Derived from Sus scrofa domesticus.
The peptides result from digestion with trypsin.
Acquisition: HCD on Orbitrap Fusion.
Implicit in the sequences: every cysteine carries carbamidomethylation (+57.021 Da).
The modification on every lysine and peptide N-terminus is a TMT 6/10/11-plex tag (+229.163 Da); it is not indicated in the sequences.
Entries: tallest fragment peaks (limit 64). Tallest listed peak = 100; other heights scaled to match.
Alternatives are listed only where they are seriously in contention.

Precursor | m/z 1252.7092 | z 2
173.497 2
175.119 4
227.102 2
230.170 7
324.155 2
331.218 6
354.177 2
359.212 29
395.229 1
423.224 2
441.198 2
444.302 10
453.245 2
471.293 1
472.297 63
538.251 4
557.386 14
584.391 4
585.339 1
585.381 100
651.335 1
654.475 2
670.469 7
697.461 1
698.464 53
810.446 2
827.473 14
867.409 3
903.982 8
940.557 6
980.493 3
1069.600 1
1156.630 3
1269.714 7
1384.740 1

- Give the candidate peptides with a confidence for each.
  ELIIPPEVDLSEIPGAQVTVR - 99%

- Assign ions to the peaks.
  175.119 is y1+, 827.473 is y8+, 940.557 is y9+, 1069.600 is y10+, 1156.630 is y11+, 1269.714 is y12+, 1384.740 is y13+, 903.982 is y17++, 359.212 is b1+, 472.297 is b2+, 585.381 is b3+, 698.464 is b4+, 585.339 is y5-NH3+, 810.446 is y8-NH3+, 331.218 is a1+, 444.302 is a2+, 557.386 is a3+, 670.469 is a4+, 227.102 is internal PE, 324.155 is internal PPE, 354.177 is internal PGAQ, 423.224 is internal PPEV, 441.198 is internal PEVD, 453.245 is internal PGAQV, 538.251 is internal PPEVD, 651.335 is internal PPEVDL, 230.170 is tag ion

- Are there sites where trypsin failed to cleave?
  None were missed.